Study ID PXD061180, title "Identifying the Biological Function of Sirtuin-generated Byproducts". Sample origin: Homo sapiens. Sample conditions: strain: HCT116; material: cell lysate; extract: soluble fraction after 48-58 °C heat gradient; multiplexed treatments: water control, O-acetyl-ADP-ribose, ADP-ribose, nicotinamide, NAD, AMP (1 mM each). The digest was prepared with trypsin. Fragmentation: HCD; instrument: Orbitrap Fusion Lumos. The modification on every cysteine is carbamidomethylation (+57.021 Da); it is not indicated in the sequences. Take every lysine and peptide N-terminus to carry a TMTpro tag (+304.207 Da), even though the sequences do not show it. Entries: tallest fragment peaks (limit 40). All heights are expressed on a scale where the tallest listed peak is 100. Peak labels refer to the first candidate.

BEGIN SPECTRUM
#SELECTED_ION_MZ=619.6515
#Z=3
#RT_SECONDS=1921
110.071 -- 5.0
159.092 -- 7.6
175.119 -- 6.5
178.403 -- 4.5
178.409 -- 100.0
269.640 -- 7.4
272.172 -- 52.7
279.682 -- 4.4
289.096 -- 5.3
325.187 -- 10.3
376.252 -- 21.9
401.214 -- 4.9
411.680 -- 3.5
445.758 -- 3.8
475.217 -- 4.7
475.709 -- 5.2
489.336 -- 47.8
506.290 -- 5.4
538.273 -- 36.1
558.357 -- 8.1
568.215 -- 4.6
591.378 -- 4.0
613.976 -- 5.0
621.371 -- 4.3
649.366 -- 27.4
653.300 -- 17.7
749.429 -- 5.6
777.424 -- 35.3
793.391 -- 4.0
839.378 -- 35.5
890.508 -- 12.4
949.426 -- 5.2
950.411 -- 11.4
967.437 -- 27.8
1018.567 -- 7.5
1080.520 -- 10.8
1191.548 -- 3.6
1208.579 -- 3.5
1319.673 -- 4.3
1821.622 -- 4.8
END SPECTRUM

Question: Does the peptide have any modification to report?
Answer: No modifications to list.

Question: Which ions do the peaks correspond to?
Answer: 272.17 y2; 489.34 b2; 538.27 y4; 839.38 y6; 777.42 b4; 967.44 y7; 649.37 b3; 376.25 b1; 653.30 y5; 890.51 b5; 950.41 y7-NH3; 1080.52 y8; 159.09 imm W; 1018.57 b6; 269.64 y4^2; 175.12 y1; 749.43 a4; 289.10 int. CQ; 475.71 y7-NH3^2; 949.43 y7-H2O; 613.98 precursor-NH3^3; 110.07 imm H; 401.21 y3; 475.22 y7-H2O^2; 568.22 int. WDHE; 621.37 a3; 1319.67 b8; 793.39 b10^2; 1191.55 y9-NH3; 411.68 y6-NH3^2; 1208.58 y9

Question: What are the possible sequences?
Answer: ALCQLQWDHEPR
Confidence: 0.99
Lower-ranked matches: -

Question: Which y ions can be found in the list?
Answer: y1, y2, y3, y4, y5, y6, y7, y8 and y9.

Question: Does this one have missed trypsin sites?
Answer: No missed sites.